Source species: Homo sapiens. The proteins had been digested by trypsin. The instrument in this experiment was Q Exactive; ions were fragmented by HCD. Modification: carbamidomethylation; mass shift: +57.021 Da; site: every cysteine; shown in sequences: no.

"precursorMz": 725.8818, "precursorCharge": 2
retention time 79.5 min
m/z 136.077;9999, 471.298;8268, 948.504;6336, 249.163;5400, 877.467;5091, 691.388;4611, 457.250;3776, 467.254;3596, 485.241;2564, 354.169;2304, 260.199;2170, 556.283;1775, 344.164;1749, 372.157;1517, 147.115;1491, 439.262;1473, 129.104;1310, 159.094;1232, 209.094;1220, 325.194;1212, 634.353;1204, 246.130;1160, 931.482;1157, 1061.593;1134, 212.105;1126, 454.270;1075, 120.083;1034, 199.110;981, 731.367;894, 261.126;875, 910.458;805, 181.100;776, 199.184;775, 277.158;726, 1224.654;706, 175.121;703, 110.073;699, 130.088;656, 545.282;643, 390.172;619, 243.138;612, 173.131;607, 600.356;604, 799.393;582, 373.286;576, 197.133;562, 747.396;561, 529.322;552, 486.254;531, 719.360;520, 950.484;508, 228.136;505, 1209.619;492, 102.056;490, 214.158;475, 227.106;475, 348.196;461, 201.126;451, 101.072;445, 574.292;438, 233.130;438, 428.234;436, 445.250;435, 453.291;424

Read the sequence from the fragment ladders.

The precursor, m/z 725.8818 with charge state 2+, has neutral mass 1449.749 Da.

y ladder, starting at 19.018 for water plus a proton, read from the C-terminus:
y1 147.115: +128.097 = K
y2 260.199: +113.084 = L/I
y4 471.298: +211.099 = a gap that fits N + P (order open)
y5 634.353: +163.055 = Y
y6 691.388: +57.035 = G
y7 877.467: +186.079 = W
y8 948.504: +71.037 = A
y9 1061.593: +113.089 = L/I
y10 1224.654: +163.061 = Y
Whole peptide (MH+) minus the last y ion: 226.10 = a gap that fits E + P (order open)

b-ion ladder, read starting at the N-terminus, from a single proton (1.007):
b2 227.106: +226.099 = a gap that fits E + P (order open)
b3 390.172: +163.066 = Y
b5 574.292: +184.120 = a gap that fits A + L/I (order open)

From these steps alone: <gap 226.099>YLAWGY<gap 211.099>LK. L = Leu or Ile.

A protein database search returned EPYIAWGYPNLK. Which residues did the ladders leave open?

EP weighs 226.095, for the gap of 226.099.
PN weighs 211.096, for the gap of 211.099.
Its calculated mass is 1449.729 Da, and the precursor gives 1449.749.

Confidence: 0.99
Peak labels: {"147.12": "y1", "260.20": "y2", "471.30": "y4", "634.35": "y5", "691.39": "y6", "877.47": "y7", "948.50": "y8", "1061.59": "y9", "1224.65": "y10", "227.11": "b2", "390.17": "b3", "574.29": "b5", "129.10": "y1-H2O", "130.09": "y1-NH3", "454.27": "y4-NH3", "931.48": "y8-NH3", "209.09": "b2-H2O", "372.16": "b3-H2O", "485.24": "b4-H2O", "556.28": "b5-H2O", "799.39": "b7-H2O", "102.06": "a1", "199.11": "a2", "212.11": "int(PN)", "228.14": "int(NL)", "233.13": "int(PY-CO)", "249.16": "int(YI-CO)", "261.13": "int(PY)", "277.16": "int(YI)", "348.20": "int(YIA)", "428.23": "int(IAWG)", "445.25": "int(PYIA)", "136.08": "immonium Y", "159.09": "immonium W"}